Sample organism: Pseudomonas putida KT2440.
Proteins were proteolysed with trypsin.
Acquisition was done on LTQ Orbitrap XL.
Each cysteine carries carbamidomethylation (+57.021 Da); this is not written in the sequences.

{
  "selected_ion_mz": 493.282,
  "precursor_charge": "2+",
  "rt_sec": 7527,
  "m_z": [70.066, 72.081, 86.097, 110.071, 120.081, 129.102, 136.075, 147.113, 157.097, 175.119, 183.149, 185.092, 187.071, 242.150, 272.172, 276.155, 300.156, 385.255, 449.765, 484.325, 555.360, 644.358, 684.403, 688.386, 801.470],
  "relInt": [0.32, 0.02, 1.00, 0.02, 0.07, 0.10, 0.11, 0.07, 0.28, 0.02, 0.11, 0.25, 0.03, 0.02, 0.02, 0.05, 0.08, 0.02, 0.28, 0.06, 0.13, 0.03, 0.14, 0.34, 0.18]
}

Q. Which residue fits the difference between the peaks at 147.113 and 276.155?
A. The gap comes to 129.042. The residue that fits is glutamate (E), residue mass 129.043.

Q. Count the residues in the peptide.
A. Number of residues: 9.

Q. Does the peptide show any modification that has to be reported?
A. None.

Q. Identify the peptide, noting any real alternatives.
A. SPIGELIEK, probability 85% or SPIGELLEK, probability 15%
I/L variants: identical fragment masses.

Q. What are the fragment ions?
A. 86.10 imm L/I; 688.39 y6; 70.07 imm P; 449.77 y8 2+; 157.10 a2; 185.09 b2; 801.47 y7; 129.10 y1-H2O; 300.16 int(IGE); 147.11 y1; 276.16 y2; 187.07 int(GE)

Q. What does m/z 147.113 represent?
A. The peak at m/z 147.113 comes from y1, that is, the last residue (K), charge 1+.